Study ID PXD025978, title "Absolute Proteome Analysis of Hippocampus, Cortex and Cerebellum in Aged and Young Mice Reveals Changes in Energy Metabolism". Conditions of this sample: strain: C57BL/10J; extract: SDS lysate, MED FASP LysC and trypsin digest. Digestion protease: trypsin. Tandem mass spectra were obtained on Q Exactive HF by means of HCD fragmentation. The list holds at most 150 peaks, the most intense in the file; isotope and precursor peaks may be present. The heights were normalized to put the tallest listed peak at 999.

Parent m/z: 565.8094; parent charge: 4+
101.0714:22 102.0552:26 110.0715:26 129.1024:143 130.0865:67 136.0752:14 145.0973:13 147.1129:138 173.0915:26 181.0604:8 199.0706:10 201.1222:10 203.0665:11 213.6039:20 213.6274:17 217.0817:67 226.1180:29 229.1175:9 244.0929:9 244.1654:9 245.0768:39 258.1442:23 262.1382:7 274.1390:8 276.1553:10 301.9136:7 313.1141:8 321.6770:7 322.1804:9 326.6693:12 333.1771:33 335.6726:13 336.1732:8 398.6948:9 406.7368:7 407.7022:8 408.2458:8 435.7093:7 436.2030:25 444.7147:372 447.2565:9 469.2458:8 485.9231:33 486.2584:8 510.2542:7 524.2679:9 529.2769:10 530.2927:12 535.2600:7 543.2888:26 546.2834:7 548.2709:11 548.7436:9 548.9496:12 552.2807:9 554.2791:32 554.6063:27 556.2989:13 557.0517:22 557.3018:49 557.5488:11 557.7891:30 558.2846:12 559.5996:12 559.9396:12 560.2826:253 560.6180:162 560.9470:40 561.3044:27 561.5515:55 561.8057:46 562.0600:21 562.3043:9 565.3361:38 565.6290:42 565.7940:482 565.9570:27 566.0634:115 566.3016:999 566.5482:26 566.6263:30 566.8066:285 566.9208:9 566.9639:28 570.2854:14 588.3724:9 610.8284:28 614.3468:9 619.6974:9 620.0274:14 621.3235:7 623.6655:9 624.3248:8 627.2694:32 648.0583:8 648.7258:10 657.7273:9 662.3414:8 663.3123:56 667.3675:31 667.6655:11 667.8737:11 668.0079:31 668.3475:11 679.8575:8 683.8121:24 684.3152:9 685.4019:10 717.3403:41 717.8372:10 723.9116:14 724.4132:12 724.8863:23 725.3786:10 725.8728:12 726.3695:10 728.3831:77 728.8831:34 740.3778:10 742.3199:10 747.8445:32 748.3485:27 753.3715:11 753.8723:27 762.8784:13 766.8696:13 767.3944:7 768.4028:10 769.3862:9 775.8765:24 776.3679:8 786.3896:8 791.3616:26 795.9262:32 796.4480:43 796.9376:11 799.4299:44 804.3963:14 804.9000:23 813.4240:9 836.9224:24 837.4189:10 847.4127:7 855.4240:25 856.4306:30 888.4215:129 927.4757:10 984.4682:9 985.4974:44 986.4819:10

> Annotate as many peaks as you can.
mz,ion
147.1129,y1
588.3724,y5
406.7368,y7++
610.8284,y10++
723.9116,y12++
795.9262,y14++
335.6726,b5++
407.7022,b7++
927.4757,b8
667.3675,b11++
724.8863,b12++
768.4028,b13++
836.9224,b14++
667.6655,b17+++
129.1024,y1-H2O
130.0865,y1-NH3
524.2679,b4-H2O
326.6693,b5-H2O++
398.6948,b7-H2O++
561.3044,precursor-H2O++++
561.5515,precursor-NH3++++
101.0714,Imm-Q
110.0715,Imm-H
336.1732,b5++ isotope
561.8057,precursor-NH3++++ isotope
562.0600,precursor-NH3++++ 2nd isotope
667.8737,b11++ isotope
724.4132,y12++ isotope
837.4189,b14++ isotope

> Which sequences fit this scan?
FRHTQGSLLHRDSHITNLK (near certain, 99%)

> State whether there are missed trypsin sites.
Count: 2. Location: after R2 and R11.

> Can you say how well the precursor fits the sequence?
Taking 565.8069 as the calculated m/z, the error equals +4.4 ppm.

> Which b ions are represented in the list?
b5, b7, b8, b11, b12, b13, b14 and b17.